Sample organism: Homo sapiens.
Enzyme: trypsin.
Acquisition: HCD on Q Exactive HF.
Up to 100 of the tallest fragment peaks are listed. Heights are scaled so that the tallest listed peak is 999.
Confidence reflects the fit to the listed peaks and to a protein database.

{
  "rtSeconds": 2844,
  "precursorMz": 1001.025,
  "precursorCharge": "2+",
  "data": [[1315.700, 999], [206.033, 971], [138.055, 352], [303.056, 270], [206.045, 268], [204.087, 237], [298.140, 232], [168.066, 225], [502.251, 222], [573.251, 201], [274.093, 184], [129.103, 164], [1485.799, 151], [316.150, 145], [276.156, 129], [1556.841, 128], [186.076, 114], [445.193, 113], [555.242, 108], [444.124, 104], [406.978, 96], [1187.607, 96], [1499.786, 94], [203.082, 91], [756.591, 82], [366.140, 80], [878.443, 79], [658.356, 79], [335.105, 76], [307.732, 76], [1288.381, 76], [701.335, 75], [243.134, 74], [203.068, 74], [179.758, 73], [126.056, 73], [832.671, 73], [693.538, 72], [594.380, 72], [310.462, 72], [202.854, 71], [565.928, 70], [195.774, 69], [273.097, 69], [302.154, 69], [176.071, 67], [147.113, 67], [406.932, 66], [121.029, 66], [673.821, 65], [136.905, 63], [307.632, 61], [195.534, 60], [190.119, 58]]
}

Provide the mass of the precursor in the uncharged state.
With 1.00728 as the proton mass, (m/z − 1.00728) × 2 = 2000.035 Da.

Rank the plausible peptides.
DSLEAGLPLQVRGYPEEK
Posterior probability: 0.99
Competing matches: nothing close

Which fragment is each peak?
y1 +K = 147.11 | y2 +E = 276.16 | y4 +PE = 502.25 | y7 +RGY = 878.44 | y11 = 1315.70 | y11++ = 658.36 | y13 +GL = 1485.80 | y14 +A = 1556.84 | b2 +DS = 203.07 | b3 +L = 316.15 | b4 +E = 445.19 | b6 +AG = 573.25 | b14 = 1499.79 | y1-H2O = 129.10 | b3-H2O = 298.14 | b6-H2O = 555.24

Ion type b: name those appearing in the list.
b2, b3, b4, b6 and b14.

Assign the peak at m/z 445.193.
It is b4 at m/z 445.193: the first 4 residues (DSLE), charge 1+.

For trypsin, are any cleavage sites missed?
After R12; 1 in total.

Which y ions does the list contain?
y1, y2, y4, y7, y11, y13 and y14.